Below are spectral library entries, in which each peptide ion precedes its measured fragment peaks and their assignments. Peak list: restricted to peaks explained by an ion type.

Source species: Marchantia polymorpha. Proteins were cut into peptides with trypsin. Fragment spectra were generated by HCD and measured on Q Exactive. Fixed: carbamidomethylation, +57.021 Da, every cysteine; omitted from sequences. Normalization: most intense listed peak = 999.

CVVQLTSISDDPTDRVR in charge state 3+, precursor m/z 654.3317
101.072 145 immonium Q
133.043 159 a1
175.120 136 y1
232.111 999 a2
260.106 531 b2
359.174 84 b3
372.213 230 y6 2+
429.727 153 y7 2+
430.293 101 y3
681.337 256 y12 2+
737.880 208 y13 2+
738.383 256 y13 2+ M+1
743.414 163 y6
793.394 232 y14-NH3 2+
801.911 411 y14 2+
851.445 540 y15 2+
851.947 691 y15 2+ M+1
Confidence: 99%

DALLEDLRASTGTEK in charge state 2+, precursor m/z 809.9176
102.055 227 immonium E
129.103 671 y1-H2O
130.086 366 y1-NH3
147.113 635 y1
159.077 186 a2
187.072 538 b2
199.182 161 int. LL-CO
215.141 136 int. LE-CO
227.177 140 int. LL
243.135 106 int. LE
258.147 208 y2-H2O
272.161 168 a3
276.157 161 y2
300.156 999 b3
377.205 106 y3
413.245 175 b4
434.226 125 y4
481.767 180 y9 2+
535.278 110 y5
660.346 359 y12 2+
716.891 191 y13 2+
752.403 355 y14 2+
800.915 474 precursor-H2O 2+
962.530 243 y9
1077.554 209 y10
1084.559 134 b10
1206.598 331 y11
1319.682 194 y12
1472.734 199 b14
Confidence: 99%

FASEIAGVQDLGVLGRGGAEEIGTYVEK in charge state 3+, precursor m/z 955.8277
102.056 115 immonium E
120.081 864 immonium F
129.102 503 y1-H2O
136.076 601 immonium Y
147.113 137 y1
186.088 148 int. GGA
191.118 353 a2
217.083 275 int. SE
219.113 397 b2
242.150 334 int. IAG
258.145 116 y2-H2O
276.156 132 y2
306.146 161 b3
312.157 138 int. SEI-H2O
330.169 235 int. SEI
401.207 145 int. ASEI
417.178 209 b4-H2O
435.189 285 b4
461.236 120 y8-NH3 2+
520.278 228 y4-H2O
530.263 146 b5-H2O
696.353 235 y6
867.948 272 y17 2+
920.487 323 y8-H2O
924.497 268 y18 2+
938.485 112 y8
982.005 189 y19 2+
1046.043 411 y20 2+
1095.561 220 y21 2+
1124.090 963 y22 2+
1159.612 999 y23 2+
1324.165 165 y26 2+
Confidence: 99%

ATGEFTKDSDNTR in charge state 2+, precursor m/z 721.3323
145.098 385 a2
173.094 415 b2
175.120 359 y1
187.073 289 int. GE
212.103 271 b3-H2O
230.115 299 b3
359.159 271 b4
390.210 662 y3
592.271 701 y5
635.290 765 y11 2+
707.297 999 y6
712.325 432 precursor-H2O 2+
835.392 408 y7
936.433 602 y8
1052.463 282 b10
Confidence: 99%